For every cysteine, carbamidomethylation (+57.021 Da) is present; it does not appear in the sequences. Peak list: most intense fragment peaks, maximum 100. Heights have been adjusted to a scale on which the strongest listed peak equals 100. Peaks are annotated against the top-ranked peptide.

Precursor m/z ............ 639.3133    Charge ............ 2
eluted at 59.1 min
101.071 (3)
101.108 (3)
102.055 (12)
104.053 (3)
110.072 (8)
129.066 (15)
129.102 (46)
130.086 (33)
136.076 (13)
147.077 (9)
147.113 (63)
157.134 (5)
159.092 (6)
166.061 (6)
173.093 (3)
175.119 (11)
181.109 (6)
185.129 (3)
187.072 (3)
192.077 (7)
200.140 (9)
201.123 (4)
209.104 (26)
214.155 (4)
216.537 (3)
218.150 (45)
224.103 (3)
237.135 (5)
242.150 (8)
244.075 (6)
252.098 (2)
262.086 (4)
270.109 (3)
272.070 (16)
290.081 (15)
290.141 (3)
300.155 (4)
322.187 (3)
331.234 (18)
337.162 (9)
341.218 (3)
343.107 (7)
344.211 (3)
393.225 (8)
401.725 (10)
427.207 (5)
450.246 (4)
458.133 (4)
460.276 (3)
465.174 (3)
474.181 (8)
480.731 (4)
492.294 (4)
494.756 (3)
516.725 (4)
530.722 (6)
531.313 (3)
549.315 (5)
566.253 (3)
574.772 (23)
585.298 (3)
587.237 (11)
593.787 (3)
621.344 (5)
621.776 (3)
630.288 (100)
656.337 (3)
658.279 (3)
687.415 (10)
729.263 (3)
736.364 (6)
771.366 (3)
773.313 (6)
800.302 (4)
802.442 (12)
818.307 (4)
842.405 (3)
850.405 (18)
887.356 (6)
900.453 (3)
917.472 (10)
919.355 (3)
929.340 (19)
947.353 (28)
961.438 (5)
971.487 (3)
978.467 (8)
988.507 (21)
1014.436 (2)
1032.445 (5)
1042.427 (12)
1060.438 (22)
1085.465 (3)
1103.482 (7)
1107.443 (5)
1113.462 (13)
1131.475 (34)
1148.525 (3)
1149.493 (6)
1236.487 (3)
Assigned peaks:
ion	m/z
y1 +R	175.119
y2 +F	322.187
y3 +A	393.225
y4 +V	492.294
y6 +DE	736.364
y7 +N	850.405
y8 +Q	978.467
b2 +AD	187.072
b3 +L	300.155
y8-NH3	961.438
y8-H2O 2+	480.731
Imm-Q	101.071
Imm-E	102.055
Candidate sequences:
#1 ADLQNDEVAFR, highly likely
Mods: none
Molecular formula: C54H84N16O20
Calculated monoisotopic mass: 1276.6048 Da
Precursor error: +5.7 ppm
Share of listed intensity explained: 9%
Neutral mass: 1276.612 Da

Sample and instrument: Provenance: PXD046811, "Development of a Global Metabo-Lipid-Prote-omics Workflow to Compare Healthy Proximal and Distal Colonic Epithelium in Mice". Biological source: Mus musculus. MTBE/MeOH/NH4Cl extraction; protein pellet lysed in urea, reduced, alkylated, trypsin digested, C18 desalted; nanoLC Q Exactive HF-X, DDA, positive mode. The protein sample was treated with trypsin for digestion. Instrument and fragmentation method: Q Exactive HF-X, HCD.